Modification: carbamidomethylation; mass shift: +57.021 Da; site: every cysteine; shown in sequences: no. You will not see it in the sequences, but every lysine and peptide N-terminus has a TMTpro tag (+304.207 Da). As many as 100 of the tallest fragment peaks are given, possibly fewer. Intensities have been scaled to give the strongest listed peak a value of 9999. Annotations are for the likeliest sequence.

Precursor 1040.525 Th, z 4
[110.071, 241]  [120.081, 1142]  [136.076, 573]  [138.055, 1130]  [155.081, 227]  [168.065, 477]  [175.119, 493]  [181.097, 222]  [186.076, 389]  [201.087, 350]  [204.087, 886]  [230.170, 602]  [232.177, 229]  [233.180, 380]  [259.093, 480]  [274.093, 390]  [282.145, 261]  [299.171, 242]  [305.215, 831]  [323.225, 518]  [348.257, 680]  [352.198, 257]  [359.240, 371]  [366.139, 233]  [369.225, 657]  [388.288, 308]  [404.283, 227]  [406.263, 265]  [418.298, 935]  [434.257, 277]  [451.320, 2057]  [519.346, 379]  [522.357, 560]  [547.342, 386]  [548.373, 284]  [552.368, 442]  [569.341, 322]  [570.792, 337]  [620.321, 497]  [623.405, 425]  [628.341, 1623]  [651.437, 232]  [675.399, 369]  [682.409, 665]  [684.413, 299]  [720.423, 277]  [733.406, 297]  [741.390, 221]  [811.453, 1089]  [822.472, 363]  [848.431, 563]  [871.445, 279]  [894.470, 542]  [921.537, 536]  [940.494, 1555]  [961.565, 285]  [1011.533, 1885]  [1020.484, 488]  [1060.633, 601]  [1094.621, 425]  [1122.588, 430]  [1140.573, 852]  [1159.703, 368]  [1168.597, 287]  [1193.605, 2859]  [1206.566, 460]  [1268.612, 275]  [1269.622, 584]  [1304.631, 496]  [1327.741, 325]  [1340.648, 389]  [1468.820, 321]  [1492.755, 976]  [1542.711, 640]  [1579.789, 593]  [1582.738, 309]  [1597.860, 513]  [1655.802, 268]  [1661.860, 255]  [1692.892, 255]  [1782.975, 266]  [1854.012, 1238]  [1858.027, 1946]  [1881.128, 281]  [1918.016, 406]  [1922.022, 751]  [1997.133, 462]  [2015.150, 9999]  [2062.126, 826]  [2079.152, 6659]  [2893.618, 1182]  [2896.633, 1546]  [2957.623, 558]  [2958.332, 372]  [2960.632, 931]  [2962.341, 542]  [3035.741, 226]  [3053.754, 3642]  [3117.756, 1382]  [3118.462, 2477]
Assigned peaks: none made
Putative peptide: not identified
Neutral mass: 4158.071 Da

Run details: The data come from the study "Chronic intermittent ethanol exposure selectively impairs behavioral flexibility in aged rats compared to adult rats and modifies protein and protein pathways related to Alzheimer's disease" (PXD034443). Sample organism: Rattus norvegicus. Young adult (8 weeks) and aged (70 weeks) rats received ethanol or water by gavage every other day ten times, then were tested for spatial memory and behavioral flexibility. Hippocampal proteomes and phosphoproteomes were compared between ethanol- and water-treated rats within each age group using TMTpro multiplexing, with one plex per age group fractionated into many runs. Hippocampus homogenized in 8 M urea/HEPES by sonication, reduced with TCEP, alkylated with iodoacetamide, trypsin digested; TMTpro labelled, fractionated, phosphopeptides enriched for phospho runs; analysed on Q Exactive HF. Digestion protease: trypsin. The spectra were recorded on Q Exactive HF.